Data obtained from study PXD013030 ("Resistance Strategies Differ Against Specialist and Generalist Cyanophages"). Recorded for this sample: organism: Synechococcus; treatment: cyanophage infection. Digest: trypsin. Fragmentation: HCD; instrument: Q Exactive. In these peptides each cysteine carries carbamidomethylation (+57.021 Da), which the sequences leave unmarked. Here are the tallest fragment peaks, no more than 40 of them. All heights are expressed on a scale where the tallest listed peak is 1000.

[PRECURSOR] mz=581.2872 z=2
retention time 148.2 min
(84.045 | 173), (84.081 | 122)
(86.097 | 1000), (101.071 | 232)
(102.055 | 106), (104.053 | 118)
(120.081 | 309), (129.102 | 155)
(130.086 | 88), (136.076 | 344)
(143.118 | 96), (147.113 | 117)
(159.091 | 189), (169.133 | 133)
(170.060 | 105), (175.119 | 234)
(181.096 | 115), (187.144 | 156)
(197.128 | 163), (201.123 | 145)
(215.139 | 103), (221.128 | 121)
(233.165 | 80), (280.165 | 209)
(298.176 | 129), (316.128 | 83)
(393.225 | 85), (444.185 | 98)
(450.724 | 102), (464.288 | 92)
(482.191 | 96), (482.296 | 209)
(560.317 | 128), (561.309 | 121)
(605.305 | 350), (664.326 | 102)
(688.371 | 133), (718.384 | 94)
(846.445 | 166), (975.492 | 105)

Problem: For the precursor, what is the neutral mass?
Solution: Applying (m/z − 1.00728) × 2 yields 1160.560 Da.

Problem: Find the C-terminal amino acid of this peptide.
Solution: Arginine (R).

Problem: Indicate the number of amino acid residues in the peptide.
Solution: Number of residues: 9.

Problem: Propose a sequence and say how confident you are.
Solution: WEQIPDFAR
Assignment confidence: 0.99
Could also be: none

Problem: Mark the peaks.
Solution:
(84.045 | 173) [E-H2O immonium], (84.081 | 122) [none]
(86.097 | 1000) [L/I immonium], (101.071 | 232) [Q immonium]
(102.055 | 106) [E immonium], (104.053 | 118) [none]
(120.081 | 309) [F immonium], (129.102 | 155) [none]
(130.086 | 88) [none], (136.076 | 344) [none]
(143.118 | 96) [none], (147.113 | 117) [none]
(159.091 | 189) [W immonium], (169.133 | 133) [none]
(170.060 | 105) [none], (175.119 | 234) [y1+]
(181.096 | 115) [none], (187.144 | 156) [none]
(197.128 | 163) [none], (201.123 | 145) [none]
(215.139 | 103) [none], (221.128 | 121) [none]
(233.165 | 80) [none], (280.165 | 209) [none]
(298.176 | 129) [none], (316.128 | 83) [b2+]
(393.225 | 85) [y3+], (444.185 | 98) [b3+]
(450.724 | 102) [none], (464.288 | 92) [none]
(482.191 | 96) [none], (482.296 | 209) [none]
(560.317 | 128) [none], (561.309 | 121) [none]
(605.305 | 350) [y5+], (664.326 | 102) [none]
(688.371 | 133) [none], (718.384 | 94) [y6+]
(846.445 | 166) [y7+], (975.492 | 105) [y8+]

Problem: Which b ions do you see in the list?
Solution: b2 and b3.

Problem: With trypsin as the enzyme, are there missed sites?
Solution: The peptide contains none.